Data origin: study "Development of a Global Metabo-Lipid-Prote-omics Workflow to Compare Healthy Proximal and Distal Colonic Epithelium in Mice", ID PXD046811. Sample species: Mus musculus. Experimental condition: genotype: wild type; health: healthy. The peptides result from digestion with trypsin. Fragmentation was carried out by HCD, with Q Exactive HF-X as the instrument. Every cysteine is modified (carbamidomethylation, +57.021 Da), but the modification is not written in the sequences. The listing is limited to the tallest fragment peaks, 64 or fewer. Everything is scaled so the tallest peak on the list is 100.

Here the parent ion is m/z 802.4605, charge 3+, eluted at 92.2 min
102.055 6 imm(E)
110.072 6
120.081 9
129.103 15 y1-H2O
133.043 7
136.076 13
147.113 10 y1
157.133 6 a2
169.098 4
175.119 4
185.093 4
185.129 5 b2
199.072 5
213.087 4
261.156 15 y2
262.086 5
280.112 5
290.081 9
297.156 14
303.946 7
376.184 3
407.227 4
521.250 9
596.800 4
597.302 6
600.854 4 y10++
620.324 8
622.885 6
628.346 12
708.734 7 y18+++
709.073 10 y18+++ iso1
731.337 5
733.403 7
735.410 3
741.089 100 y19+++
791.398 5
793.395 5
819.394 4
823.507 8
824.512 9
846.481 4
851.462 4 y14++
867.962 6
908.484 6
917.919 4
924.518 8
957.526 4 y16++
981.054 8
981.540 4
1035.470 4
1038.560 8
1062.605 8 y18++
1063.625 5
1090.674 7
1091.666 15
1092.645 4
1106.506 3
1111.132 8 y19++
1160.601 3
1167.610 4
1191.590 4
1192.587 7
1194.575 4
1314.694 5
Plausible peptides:
1. LAPPLVIKEDEIRESVEIINK (0.90)
Monoisotopic mass: 2404.3577 Da
Precursor mass error: +0.8 ppm
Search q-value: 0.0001
Taxon: Mus musculus
Precursor neutral mass: 2404.360 Da